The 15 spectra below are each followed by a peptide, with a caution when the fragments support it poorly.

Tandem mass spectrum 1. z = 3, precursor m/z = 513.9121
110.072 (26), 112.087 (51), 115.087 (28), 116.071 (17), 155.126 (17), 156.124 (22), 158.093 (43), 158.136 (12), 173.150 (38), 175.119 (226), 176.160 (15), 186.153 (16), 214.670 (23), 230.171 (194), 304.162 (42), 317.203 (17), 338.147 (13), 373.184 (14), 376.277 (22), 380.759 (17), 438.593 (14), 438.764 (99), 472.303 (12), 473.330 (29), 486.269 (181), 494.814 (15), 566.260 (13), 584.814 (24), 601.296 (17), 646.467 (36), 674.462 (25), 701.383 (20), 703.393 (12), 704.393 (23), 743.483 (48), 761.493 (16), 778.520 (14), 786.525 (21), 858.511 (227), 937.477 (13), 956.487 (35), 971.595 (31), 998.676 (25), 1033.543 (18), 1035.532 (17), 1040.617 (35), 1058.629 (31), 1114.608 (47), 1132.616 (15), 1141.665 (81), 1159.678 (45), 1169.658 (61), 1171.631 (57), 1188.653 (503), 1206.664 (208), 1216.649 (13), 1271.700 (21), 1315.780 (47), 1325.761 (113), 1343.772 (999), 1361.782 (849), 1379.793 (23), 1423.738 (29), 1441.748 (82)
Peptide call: [TMT6plex]-SK[TMT6plex]S[Phospho]DLS[Phospho]ER, probability 0.99
Cleavages seen: 5 of 7 | Source protein: Protein FAM110A (FAM110A, Q9BQ89) | Position in protein: 187-194 | Measured neutral mass: 1538.714 Da
Peak annotations: R-NH3 immonium (112.087) | y1-NH3 (158.093) | y1 (175.119) | whole tag (230.171) | y2 (304.162) | b1 (317.203) | y3-H3PO4 (373.184) | y4-H3PO4 (486.269) | y5-H3PO4 (601.296) | a2 (646.467) | b2 (674.462) | b3-H3PO4 (743.483) | b4-H3PO4 (858.511) | b4 (956.487) | b5-H3PO4 (971.595)

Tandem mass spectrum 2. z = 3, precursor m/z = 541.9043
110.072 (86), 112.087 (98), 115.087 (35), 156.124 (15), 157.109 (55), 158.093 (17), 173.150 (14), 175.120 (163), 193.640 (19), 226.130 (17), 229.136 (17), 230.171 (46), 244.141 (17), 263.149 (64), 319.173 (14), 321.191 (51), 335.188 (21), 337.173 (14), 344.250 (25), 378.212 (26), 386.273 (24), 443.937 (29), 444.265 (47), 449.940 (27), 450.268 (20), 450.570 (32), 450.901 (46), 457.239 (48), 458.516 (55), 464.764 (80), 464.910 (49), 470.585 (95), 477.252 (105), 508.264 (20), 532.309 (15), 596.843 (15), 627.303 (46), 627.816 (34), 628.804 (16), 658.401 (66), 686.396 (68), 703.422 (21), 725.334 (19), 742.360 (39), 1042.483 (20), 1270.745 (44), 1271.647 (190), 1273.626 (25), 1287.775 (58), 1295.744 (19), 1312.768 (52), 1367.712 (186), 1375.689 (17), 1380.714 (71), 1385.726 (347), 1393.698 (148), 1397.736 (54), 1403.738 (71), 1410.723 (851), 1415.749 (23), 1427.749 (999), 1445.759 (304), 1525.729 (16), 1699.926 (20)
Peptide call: [TMT6plex]-RYHS[Phospho]SERGS[Phospho]R, probability 0.60; [TMT6plex]-RYHS[Phospho]S[Phospho]ERGSR, probability 0.30
The fragments leave the site open.
Source protein: Dual specificity protein kinase CLK2 (CLK2, P49760) | Position in protein: 6-15 | Measured neutral mass: 1622.691 Da
Peak annotations (first sequence): H immonium (110.072) | R-NH3 immonium (112.087) | y1-H2O (157.109) | y1-NH3 (158.093) | y1 (175.120) | b1++ (193.640) | y4-H3PO4++ (229.136) | whole tag (230.171) | y2-H3PO4 (244.141) | b3-NH3++ (335.188) | y6-H3PO4++ (337.173) | b4-H3PO4++ (378.212) | b1 (386.273) | b2-NH3 (532.309) | a3 (658.401) | b3 (686.396)

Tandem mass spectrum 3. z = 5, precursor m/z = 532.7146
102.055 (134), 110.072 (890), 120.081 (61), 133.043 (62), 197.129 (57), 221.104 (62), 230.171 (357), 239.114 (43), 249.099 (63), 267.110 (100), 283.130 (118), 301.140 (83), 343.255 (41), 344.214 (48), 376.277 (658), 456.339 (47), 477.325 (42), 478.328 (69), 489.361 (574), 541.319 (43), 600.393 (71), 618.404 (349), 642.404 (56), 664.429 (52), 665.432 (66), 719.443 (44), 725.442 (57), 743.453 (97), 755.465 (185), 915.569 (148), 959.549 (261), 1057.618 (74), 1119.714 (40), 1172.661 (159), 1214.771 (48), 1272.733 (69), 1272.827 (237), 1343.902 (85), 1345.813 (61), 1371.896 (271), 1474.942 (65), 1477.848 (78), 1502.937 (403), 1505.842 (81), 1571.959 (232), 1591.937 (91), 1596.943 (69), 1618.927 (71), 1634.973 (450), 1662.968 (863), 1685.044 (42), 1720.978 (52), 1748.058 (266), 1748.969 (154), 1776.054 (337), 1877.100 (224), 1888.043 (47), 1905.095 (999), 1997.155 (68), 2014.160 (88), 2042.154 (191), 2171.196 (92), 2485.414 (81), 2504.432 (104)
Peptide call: [TMT6plex]-NVK[TMT6plex]DK[TMT6plex]VMC[Carbamidomethyl]IEHEIK[TMT6plex], probability 0.99
Cleavages seen: 11 of 13 | Source protein: Signal transducer and activator of transcription 1-alpha/beta (STAT1, P42224) | Position in protein: 148-161 | Measured neutral mass: 2658.537 Da
Peak annotations: E immonium (102.055) | H immonium (110.072) | C(cam) immonium (133.043) | whole tag (230.171) | int EH-CO (239.114) | int EH-H2O (249.099) | int EH (267.110) | b1 (344.214) | y1 (376.277) | y2 (489.361) | y3-H2O (600.393) | y3 (618.404) | b7-NH3++ (743.453) | y4 (755.465) | b4 (915.569) | b5 (1272.827) | a6 (1343.902) | b6 (1371.896) | a7 (1474.942) | b7 (1502.937) | a8 (1634.973) | b8 (1662.968) | a9 (1748.058) | b9 (1776.054) | a10 (1877.100) | b10 (1905.095) | a11 (2014.160) | b11 (2042.154) | b12 (2171.196)

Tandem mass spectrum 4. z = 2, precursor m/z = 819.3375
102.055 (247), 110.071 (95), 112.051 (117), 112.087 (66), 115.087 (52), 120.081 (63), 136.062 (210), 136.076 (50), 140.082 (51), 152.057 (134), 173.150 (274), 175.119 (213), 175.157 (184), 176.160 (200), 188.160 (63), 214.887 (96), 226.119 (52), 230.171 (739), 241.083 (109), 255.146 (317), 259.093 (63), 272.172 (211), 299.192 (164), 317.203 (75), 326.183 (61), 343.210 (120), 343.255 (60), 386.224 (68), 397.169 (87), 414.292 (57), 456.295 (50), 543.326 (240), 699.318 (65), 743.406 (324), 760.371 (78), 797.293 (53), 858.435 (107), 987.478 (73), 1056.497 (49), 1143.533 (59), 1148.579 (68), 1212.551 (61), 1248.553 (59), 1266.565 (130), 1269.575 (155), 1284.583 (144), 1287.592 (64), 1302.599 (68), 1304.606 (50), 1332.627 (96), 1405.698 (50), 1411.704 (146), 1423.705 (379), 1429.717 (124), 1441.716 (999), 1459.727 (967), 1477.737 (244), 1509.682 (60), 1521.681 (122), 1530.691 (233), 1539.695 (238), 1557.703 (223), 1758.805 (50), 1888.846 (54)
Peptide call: [TMT6plex]-S[Phospho]SS[Phospho]EDAESLAPR, probability 0.95
Cleavages seen: 9 of 11 | Source protein: La-related protein 7 (LARP7, Q4G0J3) | Position in protein: 298-309 | Measured neutral mass: 1636.660 Da
Peak annotations: E immonium (102.055) | R-NH3 immonium (112.087) | y1 (175.119) | whole tag (230.171) | y2-NH3 (255.146) | y2 (272.172) | y3-NH3 (326.183) | y3 (343.210) | b2-H3PO4 (386.224) | b1 (397.169) | y4 (456.295) | y5 (543.326) | y7 (743.406) | b5-H3PO4 (797.293) | y8 (858.435) | y9 (987.478) | y10-H3PO4 (1056.497) | y11-H3PO4 (1143.533)

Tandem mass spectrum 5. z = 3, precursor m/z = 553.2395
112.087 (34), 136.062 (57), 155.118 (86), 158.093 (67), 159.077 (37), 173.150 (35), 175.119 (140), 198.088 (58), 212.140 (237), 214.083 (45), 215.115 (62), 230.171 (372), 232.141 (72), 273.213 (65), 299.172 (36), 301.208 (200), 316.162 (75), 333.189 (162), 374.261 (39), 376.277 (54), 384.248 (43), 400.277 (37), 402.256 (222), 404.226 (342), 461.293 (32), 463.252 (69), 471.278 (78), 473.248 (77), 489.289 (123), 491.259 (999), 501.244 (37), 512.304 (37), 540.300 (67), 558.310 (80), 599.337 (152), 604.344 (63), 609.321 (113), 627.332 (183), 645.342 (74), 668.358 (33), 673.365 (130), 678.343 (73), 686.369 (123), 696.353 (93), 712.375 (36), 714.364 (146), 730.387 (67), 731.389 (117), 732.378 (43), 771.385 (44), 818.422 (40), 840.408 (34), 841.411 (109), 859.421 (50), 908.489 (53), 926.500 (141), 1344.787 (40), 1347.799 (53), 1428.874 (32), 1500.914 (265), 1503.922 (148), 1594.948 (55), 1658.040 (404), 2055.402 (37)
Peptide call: [TMT6plex]-ATSS[Phospho]SSGS[Phospho]LSATGR, probability 0.50; [TMT6plex]-ATSSS[Phospho]SGS[Phospho]LSATGR, probability 0.25; [TMT6plex]-ATSSSS[Phospho]GS[Phospho]LSATGR, probability 0.15
The fragments leave the site open.
Source protein: Lamin-B2 (LMNB2, Q03252) | Position in protein: 417-430 | Measured neutral mass: 1656.697 Da
Peak annotations (first sequence): R-NH3 immonium (112.087) | y1-NH3 (158.093) | int SA (159.077) | y1 (175.119) | y2-NH3 (215.115) | whole tag (230.171) | y2 (232.141) | a1 (273.213) | b1 (301.208) | y3-NH3 (316.162) | y3 (333.189) | a2 (374.261) | b2-H2O (384.248) | b2 (402.256) | y4 (404.226) | a3 (461.293) | b3-H2O (471.278) | y5-H2O (473.248) | b3 (489.289) | y5 (491.259) | b4-H3PO4 (558.310) | y6 (604.344) | b5-H3PO4 (645.342) | y7-H3PO4 (673.365) | y8-H3PO4 (730.387) | b6-H3PO4 (732.378)

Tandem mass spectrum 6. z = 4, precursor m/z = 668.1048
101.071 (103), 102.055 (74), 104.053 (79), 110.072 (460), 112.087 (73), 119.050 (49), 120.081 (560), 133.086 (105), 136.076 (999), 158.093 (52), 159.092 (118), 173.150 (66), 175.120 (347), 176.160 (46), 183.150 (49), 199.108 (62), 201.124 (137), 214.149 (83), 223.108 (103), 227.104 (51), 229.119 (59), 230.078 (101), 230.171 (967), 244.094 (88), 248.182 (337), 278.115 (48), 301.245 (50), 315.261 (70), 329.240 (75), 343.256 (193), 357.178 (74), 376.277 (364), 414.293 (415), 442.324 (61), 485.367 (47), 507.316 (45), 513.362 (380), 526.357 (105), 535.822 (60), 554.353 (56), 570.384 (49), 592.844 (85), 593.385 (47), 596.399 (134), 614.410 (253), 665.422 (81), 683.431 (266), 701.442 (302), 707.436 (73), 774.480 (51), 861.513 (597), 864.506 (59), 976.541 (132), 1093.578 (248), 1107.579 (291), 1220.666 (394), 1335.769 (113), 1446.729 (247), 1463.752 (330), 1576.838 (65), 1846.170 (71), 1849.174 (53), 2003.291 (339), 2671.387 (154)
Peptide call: [TMT6plex]-LAVTSYNDIQDLMDSGNK[TMT6plex]AR, probability 0.99
Cleavages seen: 14 of 19 | Source protein: Kinesin-like protein KIF1A (KIF1A, Q12756) | Position in protein: 184-203 | Measured neutral mass: 2668.390 Da
Peak annotations: Q immonium (101.071) | M immonium (104.053) | R-NH3 immonium (112.087) | Y immonium (136.076) | y1-NH3 (158.093) | y1 (175.120) | int VT (201.124) | int DI (229.119) | int ND (230.078) | whole tag (230.171) | int QD (244.094) | int YN (278.115) | a1 (315.261) | b1 (343.256) | int DIQ (357.178) | b2 (414.293) | a3 (485.367) | b3 (513.362) | b4-H2O (596.399) | b4 (614.410) | b5-H2O (683.431) | b5 (701.442) | y5 (774.480) | y6 (861.513) | b6 (864.506) | y7 (976.541) | b8 (1093.578) | y8 (1107.579) | y9 (1220.666) | y11-NH3 (1446.729) | y11 (1463.752) | y12 (1576.838)

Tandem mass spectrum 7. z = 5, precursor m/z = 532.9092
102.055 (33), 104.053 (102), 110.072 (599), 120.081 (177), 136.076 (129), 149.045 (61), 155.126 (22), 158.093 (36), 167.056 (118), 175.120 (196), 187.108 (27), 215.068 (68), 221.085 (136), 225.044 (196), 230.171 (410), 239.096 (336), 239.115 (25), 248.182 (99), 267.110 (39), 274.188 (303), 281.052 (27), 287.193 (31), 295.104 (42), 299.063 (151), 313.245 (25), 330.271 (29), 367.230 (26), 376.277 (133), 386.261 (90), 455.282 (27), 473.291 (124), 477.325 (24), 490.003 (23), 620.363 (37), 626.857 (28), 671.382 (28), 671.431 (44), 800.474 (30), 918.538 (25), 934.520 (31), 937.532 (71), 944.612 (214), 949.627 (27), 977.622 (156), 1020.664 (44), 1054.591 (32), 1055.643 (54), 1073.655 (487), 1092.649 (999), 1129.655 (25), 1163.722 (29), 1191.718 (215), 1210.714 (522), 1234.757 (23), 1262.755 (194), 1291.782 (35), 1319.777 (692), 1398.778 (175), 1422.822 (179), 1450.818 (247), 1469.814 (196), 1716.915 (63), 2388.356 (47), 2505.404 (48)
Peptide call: [TMT6plex]-GVSFK[TMT6plex]DVAGMHEAK[TMT6plex]LEVR, probability 0.99
Cleavages seen: 15 of 17 | Source protein: Mitochondrial inner membrane m-AAA protease component paraplegin (SPG7, Q9UQ90) | Position in protein: 305-322 | Measured neutral mass: 2659.510 Da
Peak annotations: E immonium (102.055) | M immonium (104.053) | H immonium (110.072) | F immonium (120.081) | y1-NH3 (158.093) | y1 (175.120) | int VS (187.108) | whole tag (230.171) | int HE-CO (239.115) | int HE (267.110) | y2 (274.188) | b1 (287.193) | b2 (386.261) | b3-H2O (455.282) | b3 (473.291) | b4 (620.363) | y9++ (671.382) | int EAK[TMT6plex]L (671.431) | y6 (944.612) | a5 (949.627) | b5 (977.622) | y7-H2O (1055.643) | y7 (1073.655) | b6 (1092.649) | b15++ (1129.655) | a7 (1163.722) | b7 (1191.718) | y8 (1210.714) | a8 (1234.757) | b8 (1262.755) | a9 (1291.782) | b9 (1319.777) | y10 (1398.778) | a10 (1422.822) | b10 (1450.818) | y11 (1469.814) | b12 (1716.915)

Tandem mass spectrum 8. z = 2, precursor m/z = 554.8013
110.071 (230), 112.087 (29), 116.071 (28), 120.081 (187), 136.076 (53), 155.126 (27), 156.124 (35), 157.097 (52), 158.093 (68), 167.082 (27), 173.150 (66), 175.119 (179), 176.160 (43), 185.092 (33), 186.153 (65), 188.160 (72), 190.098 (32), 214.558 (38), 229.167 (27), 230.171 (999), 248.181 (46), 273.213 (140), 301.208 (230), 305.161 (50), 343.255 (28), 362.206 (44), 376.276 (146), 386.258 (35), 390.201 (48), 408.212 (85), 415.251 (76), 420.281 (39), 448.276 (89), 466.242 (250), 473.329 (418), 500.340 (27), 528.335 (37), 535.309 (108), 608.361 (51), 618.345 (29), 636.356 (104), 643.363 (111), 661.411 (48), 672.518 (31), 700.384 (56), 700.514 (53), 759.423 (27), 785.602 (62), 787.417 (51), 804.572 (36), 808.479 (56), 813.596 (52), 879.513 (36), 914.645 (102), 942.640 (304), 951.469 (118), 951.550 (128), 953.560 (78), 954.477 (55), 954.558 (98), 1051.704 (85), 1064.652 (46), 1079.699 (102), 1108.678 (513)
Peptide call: [TMT6plex]-ANLDGSFR, probability 0.99
Cleavages seen: 7 of 7 | Source protein: Low-density lipoprotein receptor-related protein 5 (LRP5, O75197) | Position in protein: 222-229 | Measured neutral mass: 1107.588 Da
Peak annotations: R-NH3 immonium (112.087) | F immonium (120.081) | y1-NH3 (158.093) | y1 (175.119) | whole tag (230.171) | a1 (273.213) | b1 (301.208) | y2-NH3 (305.161) | b2 (415.251) | y4 (466.242) | a3 (500.340) | b3 (528.335) | b4 (643.363) | b5 (700.384) | a6 (759.423) | b6 (787.417)

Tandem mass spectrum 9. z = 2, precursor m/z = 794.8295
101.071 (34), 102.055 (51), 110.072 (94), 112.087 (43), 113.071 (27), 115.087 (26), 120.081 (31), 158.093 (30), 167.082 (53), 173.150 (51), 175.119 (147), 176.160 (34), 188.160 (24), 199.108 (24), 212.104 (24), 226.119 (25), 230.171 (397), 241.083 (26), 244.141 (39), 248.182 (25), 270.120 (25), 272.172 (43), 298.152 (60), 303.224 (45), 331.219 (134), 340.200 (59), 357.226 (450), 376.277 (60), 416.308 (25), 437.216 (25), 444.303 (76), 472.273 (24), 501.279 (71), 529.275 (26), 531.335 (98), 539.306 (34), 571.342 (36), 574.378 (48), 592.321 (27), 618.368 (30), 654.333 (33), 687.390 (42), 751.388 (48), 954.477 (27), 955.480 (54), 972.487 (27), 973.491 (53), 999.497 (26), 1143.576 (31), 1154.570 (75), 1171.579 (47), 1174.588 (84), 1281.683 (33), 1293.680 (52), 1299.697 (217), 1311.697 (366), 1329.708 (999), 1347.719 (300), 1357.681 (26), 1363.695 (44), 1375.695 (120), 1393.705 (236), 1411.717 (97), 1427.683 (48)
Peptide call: [TMT6plex]-TLSSS[Phospho]SM[Oxidation]DLS[Phospho]R, probability 0.75; [TMT6plex]-TLSSSS[Phospho]M[Oxidation]DLS[Phospho]R, probability 0.15
The fragments leave the site open.
Source protein: Kinesin light chain 2 (KLC2, Q9H0B6) | Position in protein: 606-616 | Measured neutral mass: 1587.644 Da
Peak annotations (first sequence): R-NH3 immonium (112.087) | y1-NH3 (158.093) | y1 (175.119) | whole tag (230.171) | y2-H3PO4 (244.141) | a1 (303.224) | b1 (331.219) | y3-H3PO4 (357.226) | a2 (416.308) | b2 (444.303) | b3 (531.335) | b4 (618.368) | b5-H3PO4 (687.390)

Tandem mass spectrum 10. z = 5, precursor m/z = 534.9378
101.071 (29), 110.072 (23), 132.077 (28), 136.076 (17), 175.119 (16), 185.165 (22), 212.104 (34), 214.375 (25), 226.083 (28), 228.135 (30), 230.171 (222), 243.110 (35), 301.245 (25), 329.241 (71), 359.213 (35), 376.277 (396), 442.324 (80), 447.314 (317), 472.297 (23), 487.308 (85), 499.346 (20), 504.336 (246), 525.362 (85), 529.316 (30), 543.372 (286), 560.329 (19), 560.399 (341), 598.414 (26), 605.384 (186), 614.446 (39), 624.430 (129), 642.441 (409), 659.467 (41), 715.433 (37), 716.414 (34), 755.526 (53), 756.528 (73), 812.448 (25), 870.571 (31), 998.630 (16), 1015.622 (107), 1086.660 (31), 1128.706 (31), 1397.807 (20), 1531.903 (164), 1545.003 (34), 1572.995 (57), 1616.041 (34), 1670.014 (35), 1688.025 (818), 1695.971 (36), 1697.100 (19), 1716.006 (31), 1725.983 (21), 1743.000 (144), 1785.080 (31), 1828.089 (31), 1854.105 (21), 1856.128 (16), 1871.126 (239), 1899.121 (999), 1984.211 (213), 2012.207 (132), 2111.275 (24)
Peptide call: [TMT6plex]-ELGEK[TMT6plex]LSK[TMT6plex]DPNIVIAK[TMT6plex], probability 0.99
Cleavages seen: 13 of 15 | Source protein: Protein disulfide-isomerase A3 (PDIA3, P30101) | Position in protein: 418-433 | Measured neutral mass: 2669.653 Da
Peak annotations: int PN (212.104) | int NI (228.135) | whole tag (230.171) | b1 (359.213) | y1 (376.277) | y2 (447.314) | b2 (472.297) | int EK[TMT6plex] (487.308) | b3 (529.316) | y3-NH3 (543.372) | int SK[TMT6plex]D (560.329) | y3 (560.399) | y4-NH3 (642.441) | y4 (659.467) | y5-NH3 (755.526) | b5 (1015.622) | b6 (1128.706) | a8 (1545.003) | b8 (1572.995) | b9-H2O (1670.014) | b9 (1688.025) | b10 (1785.080) | a11 (1871.126) | b11 (1899.121) | a12 (1984.211) | b12 (2012.207) | b13 (2111.275)

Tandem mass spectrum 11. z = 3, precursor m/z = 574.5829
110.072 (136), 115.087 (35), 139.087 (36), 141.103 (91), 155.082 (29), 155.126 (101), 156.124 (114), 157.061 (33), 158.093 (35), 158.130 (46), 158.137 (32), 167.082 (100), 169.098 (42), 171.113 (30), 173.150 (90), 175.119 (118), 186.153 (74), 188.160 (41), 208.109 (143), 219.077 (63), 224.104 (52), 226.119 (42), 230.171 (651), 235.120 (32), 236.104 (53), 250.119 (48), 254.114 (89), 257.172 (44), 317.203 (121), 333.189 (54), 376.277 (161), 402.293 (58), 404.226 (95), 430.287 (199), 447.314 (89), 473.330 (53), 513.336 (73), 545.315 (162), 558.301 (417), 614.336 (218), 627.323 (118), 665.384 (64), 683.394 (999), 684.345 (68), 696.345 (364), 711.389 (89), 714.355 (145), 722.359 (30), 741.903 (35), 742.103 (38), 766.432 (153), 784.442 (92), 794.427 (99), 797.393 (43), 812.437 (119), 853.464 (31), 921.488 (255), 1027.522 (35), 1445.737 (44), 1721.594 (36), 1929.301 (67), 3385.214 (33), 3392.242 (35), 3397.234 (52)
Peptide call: [TMT6plex]-SLDS[Phospho]PTSS[Phospho]PGAGTR, probability 0.95
Cleavages seen: 7 of 13 | Source protein: GEM-interacting protein (GMIP, Q9P107) | Position in protein: 434-447 | Measured neutral mass: 1720.727 Da
Peak annotations: y1-NH3 (158.093) | y1 (175.119) | int PGA (226.119) | whole tag (230.171) | b1 (317.203) | y3 (333.189) | a2 (402.293) | y4 (404.226) | b2 (430.287) | b3 (545.315) | y6 (558.301) | b4-H3PO4 (614.336) | y7-H3PO4 (627.323) | b5-H3PO4 (711.389) | y8-H3PO4 (714.355) | b6-H3PO4 (812.437)

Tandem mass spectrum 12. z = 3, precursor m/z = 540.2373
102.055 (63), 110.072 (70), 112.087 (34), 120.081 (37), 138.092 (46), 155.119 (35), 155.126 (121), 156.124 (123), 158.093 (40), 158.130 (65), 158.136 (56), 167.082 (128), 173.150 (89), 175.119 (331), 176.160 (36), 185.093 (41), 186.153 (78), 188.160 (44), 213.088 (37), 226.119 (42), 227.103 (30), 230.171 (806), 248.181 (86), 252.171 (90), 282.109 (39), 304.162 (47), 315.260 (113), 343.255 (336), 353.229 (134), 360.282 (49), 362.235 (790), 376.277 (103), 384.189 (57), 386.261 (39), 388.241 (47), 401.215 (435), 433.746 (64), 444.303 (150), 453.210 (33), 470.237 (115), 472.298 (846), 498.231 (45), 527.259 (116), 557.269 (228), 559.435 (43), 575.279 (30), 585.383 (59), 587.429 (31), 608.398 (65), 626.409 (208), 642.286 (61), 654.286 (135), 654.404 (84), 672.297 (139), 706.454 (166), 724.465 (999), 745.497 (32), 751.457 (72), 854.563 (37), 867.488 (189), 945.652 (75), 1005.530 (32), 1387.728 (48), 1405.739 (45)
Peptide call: [TMT6plex]-LEIS[Phospho]PDSS[Phospho]PER, probability 0.95; [TMT6plex]-LEIS[Phospho]PDS[Phospho]SPER, probability 0.05
The fragments leave the site open.
Cleavages seen: 6 of 10 | Source protein: Plakophilin-2 (PKP2, Q99959) | Position in protein: 148-158 | Measured neutral mass: 1617.690 Da
Peak annotations (first sequence): E immonium (102.055) | R-NH3 immonium (112.087) | y1-NH3 (158.093) | y1 (175.119) | whole tag (230.171) | y2 (304.162) | a1 (315.260) | b1 (343.255) | y3-NH3 (384.189) | y3 (401.215) | a2 (444.303) | y4-H3PO4 (470.237) | b2 (472.298) | y5-H3PO4 (557.269) | b3 (585.383) | b4-H3PO4 (654.404) | y6-H3PO4 (672.297) | b5-H3PO4 (751.457)

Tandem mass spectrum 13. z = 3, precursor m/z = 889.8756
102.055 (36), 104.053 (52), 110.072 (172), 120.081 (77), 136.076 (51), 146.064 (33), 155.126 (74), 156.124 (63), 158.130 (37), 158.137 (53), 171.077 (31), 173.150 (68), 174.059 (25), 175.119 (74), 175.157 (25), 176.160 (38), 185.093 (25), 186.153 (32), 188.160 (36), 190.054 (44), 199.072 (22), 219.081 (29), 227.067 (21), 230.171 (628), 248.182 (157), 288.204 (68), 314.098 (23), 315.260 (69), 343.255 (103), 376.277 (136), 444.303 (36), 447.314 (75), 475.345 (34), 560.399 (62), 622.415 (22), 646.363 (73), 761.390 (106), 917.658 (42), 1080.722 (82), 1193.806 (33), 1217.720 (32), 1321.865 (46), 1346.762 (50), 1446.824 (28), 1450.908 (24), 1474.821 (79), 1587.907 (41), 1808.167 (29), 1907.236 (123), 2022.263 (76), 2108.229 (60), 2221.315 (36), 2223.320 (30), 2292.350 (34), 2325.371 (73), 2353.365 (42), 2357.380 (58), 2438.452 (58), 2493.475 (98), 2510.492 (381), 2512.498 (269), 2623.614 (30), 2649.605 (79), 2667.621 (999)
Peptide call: [TMT6plex]-LTSDDVK[TMT6plex]EQIYK[TMT6plex]LAK[TMT6plex], probability 0.99
Cleavages seen: 13 of 14 | Source protein: Small ribosomal subunit protein uS15 (RPS13, P62277) | Position in protein: 28-42 | Measured neutral mass: 2666.605 Da
Peak annotations: E immonium (102.055) | Y immonium (136.076) | whole tag (230.171) | a1 (315.260) | b1 (343.255) | y1 (376.277) | b2 (444.303) | y2 (447.314) | y3 (560.399) | b4 (646.363) | b5 (761.390) | y4 (917.658) | y5 (1080.722) | y6 (1193.806) | b7 (1217.720) | y7 (1321.865) | b8 (1346.762) | a9 (1446.824) | y8 (1450.908) | b9 (1474.821) | b10 (1587.907) | y9 (1808.167) | y10 (1907.236) | y11 (2022.263) | b12 (2108.229) | b13 (2221.315) | b14 (2292.350) | y14 (2325.371) | precursor (2667.621)

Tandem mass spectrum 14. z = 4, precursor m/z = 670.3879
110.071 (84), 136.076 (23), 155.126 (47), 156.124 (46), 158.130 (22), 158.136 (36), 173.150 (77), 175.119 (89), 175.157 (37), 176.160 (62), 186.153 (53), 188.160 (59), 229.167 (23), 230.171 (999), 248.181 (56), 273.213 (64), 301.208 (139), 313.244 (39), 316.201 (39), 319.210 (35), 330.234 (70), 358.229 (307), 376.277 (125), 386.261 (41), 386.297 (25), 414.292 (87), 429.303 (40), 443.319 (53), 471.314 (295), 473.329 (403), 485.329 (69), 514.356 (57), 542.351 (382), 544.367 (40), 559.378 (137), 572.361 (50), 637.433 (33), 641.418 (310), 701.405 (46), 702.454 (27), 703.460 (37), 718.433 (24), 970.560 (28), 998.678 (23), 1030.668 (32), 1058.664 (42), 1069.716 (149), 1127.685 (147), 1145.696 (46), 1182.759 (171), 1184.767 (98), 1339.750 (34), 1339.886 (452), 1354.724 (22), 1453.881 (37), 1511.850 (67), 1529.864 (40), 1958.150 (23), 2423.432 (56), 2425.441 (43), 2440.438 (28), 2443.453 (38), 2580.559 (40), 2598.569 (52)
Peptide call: [TMT6plex]-ALASEK[TMT6plex]SPT[Phospho]ADAK[TMT6plex]PAPK[TMT6plex], probability 0.55; [TMT6plex]-ALASEK[TMT6plex]S[Phospho]PTADAK[TMT6plex]PAPK[TMT6plex], probability 0.45
The fragments leave the site open.
Source protein: Ladinin-1 (LAD1, O00515) | Position in protein: 266-282 | Measured neutral mass: 2677.522 Da
Peak annotations (first sequence): whole tag (230.171) | a1 (273.213) | b1 (301.208) | y1 (376.277) | a2 (386.297) | b2 (414.292) | y2 (473.329) | b3 (485.329) | int K[TMT6plex]SP (542.351) | y3 (544.367) | b4 (572.361) | y4 (641.418) | b5 (701.405) | y10-H3PO4++ (718.433) | y5 (998.678) | a6 (1030.668) | b6 (1058.664) | y6 (1069.716) | b7-H2O (1127.685) | b7 (1145.696) | b11-H3PO4 (1511.850)

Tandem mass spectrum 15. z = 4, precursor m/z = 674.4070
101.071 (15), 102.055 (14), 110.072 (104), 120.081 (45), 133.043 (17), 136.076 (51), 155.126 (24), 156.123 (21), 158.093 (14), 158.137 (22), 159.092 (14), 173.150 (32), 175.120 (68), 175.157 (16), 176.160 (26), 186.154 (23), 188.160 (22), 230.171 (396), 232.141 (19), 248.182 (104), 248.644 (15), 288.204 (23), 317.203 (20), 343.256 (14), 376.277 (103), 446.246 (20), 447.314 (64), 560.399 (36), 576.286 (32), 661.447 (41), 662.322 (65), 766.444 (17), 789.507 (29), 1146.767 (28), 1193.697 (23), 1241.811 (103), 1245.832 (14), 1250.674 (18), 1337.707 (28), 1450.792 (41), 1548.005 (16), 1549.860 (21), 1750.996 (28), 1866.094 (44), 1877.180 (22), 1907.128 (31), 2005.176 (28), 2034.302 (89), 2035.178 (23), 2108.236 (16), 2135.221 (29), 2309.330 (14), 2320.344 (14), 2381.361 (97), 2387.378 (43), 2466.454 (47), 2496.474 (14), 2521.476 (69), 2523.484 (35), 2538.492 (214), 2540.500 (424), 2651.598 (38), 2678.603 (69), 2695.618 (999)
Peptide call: [TMT6plex]-SETDK[TMT6plex]ETSLVK[TMT6plex]QTLAK[TMT6plex], probability 0.90
Cleavages seen: 10 of 15 | Source protein: Centrosomal protein of 170 kDa (CEP170, Q5SW79) | Position in protein: 732-747 | Measured neutral mass: 2693.599 Da
Peak annotations: Q immonium (101.071) | E immonium (102.055) | whole tag (230.171) | b1 (317.203) | y1 (376.277) | b2 (446.246) | y2 (447.314) | y3 (560.399) | y4 (661.447) | b4 (662.322) | y5 (789.507) | y6 (1146.767) | y7 (1245.832) | b13 (2135.221)

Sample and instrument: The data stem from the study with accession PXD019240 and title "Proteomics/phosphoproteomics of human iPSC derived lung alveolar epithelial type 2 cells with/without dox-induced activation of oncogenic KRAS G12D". Taxon: Homo sapiens. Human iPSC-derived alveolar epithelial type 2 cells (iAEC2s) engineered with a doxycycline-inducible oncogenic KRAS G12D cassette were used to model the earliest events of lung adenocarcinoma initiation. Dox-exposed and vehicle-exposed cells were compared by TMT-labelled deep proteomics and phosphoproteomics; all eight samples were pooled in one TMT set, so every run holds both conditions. Proteolysis: trypsin. Instrument: Q Exactive HF-X. Fragment m/z values are singly charged equivalents where a charge could be assigned, and as recorded otherwise.